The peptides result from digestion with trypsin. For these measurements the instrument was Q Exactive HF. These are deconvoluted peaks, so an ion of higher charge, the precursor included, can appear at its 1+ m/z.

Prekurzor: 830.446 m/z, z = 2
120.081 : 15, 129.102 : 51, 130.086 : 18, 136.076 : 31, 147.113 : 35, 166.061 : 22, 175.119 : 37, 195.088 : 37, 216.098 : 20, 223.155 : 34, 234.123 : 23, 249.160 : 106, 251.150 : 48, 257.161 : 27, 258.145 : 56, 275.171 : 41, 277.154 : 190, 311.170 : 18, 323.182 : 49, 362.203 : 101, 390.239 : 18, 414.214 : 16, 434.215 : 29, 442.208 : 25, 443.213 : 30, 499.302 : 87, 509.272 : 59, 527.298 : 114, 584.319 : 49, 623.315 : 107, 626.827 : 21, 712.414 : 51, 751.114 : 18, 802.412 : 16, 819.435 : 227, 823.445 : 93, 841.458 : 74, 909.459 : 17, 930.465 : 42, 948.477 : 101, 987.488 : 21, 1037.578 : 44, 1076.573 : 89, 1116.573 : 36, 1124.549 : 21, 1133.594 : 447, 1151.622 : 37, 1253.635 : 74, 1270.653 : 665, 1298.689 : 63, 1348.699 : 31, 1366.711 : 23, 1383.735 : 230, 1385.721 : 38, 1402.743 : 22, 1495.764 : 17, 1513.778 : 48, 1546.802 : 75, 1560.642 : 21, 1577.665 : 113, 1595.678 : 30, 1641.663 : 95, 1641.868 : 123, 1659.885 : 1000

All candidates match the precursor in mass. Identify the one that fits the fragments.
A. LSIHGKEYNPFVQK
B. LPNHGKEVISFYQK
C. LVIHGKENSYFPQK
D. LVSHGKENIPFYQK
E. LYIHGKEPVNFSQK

Selected: E, LYIHGKEPVNFSQK.

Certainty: firm, 99%
Fragment assignments: 120.08 imm(F), 129.10 y1-H2O, 130.09 y1-NH3, 136.08 imm(Y), 147.11 y1, 195.09 int(HG), 216.10 int(SQ), 223.16 int(IH-CO), 249.16 a2, 251.15 int(IH), 257.16 y2-H2O, 258.15 y2-NH3, 275.17 y2, 277.15 b2, 311.17 int(PVN), 323.18 int(HGK), 362.20 y3, 390.24 b3, 414.21 int(YIH), 499.30 a4, 509.27 y4, 527.30 b4, 584.32 b5, 623.32 y5, 626.83 y11-H2O++, 712.41 b6, 802.41 y7-NH3, 819.44 y7, 823.45 b7-H2O, 841.46 b7, 930.47 y8-H2O, 948.48 y8, 1037.58 b9, 1076.57 y9, 1116.57 y10-NH3, 1133.59 y10, 1151.62 b10, 1253.64 y11-NH3, 1270.65 y11, 1298.69 b11, 1366.71 y12-NH3, 1383.74 y12, 1385.72 b12, 1495.76 b13-H2O, 1513.78 b13, 1546.80 y13, 1659.89 precursor